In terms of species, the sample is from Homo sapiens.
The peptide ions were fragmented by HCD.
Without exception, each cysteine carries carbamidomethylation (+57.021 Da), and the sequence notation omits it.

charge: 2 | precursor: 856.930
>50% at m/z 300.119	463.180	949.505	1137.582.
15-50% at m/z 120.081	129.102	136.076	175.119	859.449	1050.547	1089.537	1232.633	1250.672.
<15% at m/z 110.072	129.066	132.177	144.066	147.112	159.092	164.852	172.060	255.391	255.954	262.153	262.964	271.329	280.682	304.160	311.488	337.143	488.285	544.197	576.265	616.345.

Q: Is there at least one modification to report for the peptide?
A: Yes. On the peptide: acetylation on the N-terminus.

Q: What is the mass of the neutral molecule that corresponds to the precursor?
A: The m/z less the proton mass (1.00728), all multiplied by 2, is 1711.845 Da.

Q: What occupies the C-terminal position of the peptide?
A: R = arginine.

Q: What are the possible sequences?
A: (ac)-EQYLSTGYLQIAER
Conf.: 0.99

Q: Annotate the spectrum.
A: 300.119 = b2 | 949.505 = y8 | 463.180 = b3 | 1137.582 = y10 | 136.076 = imm Y | 175.119 = y1 | 1250.672 = y11 | 1050.547 = y9 | 576.265 = b4 | 304.160 = y2 | 172.060 = b1 | 488.285 = y4 | 616.345 = y5 | 144.066 = a1

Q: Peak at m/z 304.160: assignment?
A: Identity of m/z 304.160: y2 - the last 2 residues (ER), charge 1+.

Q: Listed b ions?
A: b1, b2, b3 and b4.

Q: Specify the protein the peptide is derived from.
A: Dysbindin (DTNBP1, Q96EV8), residues 208 to 221.